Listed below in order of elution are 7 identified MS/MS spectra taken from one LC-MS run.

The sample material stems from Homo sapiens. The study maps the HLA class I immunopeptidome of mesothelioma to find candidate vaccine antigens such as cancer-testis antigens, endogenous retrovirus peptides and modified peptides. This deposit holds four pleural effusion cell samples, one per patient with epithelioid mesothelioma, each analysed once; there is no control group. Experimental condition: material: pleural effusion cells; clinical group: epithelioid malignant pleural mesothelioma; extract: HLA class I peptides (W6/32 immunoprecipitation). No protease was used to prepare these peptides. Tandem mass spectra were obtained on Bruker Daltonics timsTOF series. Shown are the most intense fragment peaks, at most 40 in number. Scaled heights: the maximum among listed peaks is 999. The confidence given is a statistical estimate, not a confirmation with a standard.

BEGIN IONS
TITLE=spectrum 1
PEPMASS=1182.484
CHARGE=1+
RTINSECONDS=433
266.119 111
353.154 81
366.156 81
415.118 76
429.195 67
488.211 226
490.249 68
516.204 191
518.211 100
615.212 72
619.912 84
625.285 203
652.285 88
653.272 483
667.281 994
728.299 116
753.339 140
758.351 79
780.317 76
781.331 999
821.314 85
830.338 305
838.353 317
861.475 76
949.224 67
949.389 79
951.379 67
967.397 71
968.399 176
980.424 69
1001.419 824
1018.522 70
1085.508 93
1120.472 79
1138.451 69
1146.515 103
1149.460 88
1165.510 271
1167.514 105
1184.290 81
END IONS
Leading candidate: SQHYHQGYY, 99%
Calculated mass: 1181.4890 Da; Backbone bonds with an ion: 7 of 8
Ions assigned:
667.281 y5
830.338 y6
967.397 y7
353.154 b3
653.272 b5
781.331 b6
838.353 b7
1001.419 b8
821.314 b7-NH3
625.285 a5
753.339 a6
266.119 internal QH

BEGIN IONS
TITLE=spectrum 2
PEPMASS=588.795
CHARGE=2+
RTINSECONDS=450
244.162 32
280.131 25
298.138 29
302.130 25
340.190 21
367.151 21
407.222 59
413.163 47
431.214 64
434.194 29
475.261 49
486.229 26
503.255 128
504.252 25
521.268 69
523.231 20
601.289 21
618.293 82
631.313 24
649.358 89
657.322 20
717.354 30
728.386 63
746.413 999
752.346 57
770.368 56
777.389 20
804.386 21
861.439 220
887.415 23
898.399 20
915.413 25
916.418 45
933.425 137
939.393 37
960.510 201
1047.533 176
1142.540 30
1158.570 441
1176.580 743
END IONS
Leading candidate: ESVDPKNYPK, 99%
Calculated mass: 1175.5823 Da; Backbone bonds with an ion: 8 of 9
Ions assigned:
244.162 y2
407.222 y3
521.268 y4
649.358 y5
746.413 y6
861.439 y7
431.214 y7++
960.510 y8
1047.533 y9
770.368 b7
933.425 b8
503.255 y4-H2O
504.252 y4-NH3
298.138 b3-H2O
413.163 b4-H2O
752.346 b7-H2O
915.413 b8-H2O
916.418 b8-NH3
1176.580 p
302.130 internal SVD
340.190 internal PKN

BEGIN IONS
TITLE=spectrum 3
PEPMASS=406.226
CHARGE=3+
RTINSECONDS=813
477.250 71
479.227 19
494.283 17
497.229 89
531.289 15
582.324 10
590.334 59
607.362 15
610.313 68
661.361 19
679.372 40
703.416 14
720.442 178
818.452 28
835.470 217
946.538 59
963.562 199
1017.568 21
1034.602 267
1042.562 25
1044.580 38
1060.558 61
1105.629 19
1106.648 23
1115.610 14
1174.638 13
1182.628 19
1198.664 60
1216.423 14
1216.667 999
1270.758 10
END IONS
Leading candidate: [Gln->pyro-Glu]-QAAKDLLYRR, 99%
Calculated mass: 1215.6724 Da; Backbone bonds with an ion: 8 of 9
Ions assigned:
494.283 y3
607.362 y4
720.442 y5
835.470 y6
963.562 y7
1034.602 y8
1105.629 y9
497.229 b5
610.313 b6
1042.562 b9
477.250 y3-NH3
590.334 y4-NH3
703.416 y5-NH3
818.452 y6-NH3
946.538 y7-NH3
1017.568 y8-NH3
479.227 b5-H2O
582.324 a6
1216.667 p
1106.648 y9 isotope

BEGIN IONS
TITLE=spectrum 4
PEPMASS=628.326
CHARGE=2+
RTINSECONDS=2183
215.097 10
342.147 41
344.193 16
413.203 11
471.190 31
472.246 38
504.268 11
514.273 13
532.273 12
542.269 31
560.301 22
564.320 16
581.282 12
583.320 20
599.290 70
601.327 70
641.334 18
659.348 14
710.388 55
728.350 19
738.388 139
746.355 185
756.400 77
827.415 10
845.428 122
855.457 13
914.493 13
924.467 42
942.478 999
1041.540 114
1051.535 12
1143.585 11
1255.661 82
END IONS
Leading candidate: DVVPVFKEHW, 99%
Calculated mass: 1254.6397 Da; Backbone bonds with an ion: 8 of 9
Ions assigned:
342.147 y2
471.190 y3
599.290 y4
746.355 y5
845.428 y6
942.478 y7
1041.540 y8
215.097 b2
914.493 b8
1051.535 b9
581.282 y4-H2O
728.350 y5-H2O
827.415 y6-H2O
924.467 y7-H2O
344.193 internal PVF
542.269 internal FKEH
601.327 internal PVFKE
738.388 internal PVFKEH

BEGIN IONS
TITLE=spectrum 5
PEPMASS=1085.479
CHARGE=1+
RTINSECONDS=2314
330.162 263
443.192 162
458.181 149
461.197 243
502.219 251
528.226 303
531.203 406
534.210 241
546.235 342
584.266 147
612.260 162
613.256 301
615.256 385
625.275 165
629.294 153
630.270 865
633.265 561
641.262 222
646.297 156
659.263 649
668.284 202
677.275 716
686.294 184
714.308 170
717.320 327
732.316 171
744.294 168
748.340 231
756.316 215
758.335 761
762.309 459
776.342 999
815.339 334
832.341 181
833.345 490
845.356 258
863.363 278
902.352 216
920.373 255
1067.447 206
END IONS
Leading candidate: ETVMSEVSGF, 99%
Calculated mass: 1084.4747 Da; Backbone bonds with an ion: 5 of 9
Ions assigned:
625.275 y6
756.316 y7
330.162 b3
461.197 b4
677.275 b6
776.342 b7
863.363 b8
659.263 b6-H2O
758.335 b7-H2O
845.356 b8-H2O
748.340 a7
1067.447 p-H2O

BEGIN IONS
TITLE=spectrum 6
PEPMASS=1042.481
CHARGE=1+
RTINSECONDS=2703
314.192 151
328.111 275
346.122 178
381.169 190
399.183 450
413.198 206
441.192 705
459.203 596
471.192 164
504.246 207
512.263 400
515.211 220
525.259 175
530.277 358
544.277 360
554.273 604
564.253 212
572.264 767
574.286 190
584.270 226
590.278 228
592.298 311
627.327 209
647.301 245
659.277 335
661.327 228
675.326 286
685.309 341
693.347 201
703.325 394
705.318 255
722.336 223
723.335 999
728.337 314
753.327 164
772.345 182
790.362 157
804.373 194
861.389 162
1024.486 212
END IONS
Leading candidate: EESIIMSSF, 90%
Calculated mass: 1041.4689 Da; Backbone bonds with an ion: 5 of 8
Ions assigned:
471.192 y4
584.270 y5
346.122 b3
459.203 b4
703.325 b6
790.362 b7
441.192 b4-H2O
554.273 b5-H2O
685.309 b6-H2O
772.345 b7-H2O
675.326 a6

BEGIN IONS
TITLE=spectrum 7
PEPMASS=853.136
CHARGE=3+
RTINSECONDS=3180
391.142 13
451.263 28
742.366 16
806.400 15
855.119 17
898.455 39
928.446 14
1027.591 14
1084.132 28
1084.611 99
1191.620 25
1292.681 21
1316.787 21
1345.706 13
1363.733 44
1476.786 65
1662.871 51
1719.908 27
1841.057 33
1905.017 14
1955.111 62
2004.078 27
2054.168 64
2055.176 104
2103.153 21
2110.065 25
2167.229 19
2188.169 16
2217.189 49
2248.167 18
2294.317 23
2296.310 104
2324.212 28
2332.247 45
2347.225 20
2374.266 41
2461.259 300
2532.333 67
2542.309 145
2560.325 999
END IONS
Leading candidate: TPAAPPKAVLKLEPQWINVLQED, 90%
Calculated mass: 2556.3952 Da; Backbone bonds with an ion: 7 of 22
Ions assigned:
391.142 y3
806.400 y13++
2217.189 y19
1316.787 b13
1841.057 b17
1955.111 b18
2054.168 b19
1027.591 b19++
2167.229 b20
1084.132 b20++
2103.153 y18-NH3
2055.176 b19 isotope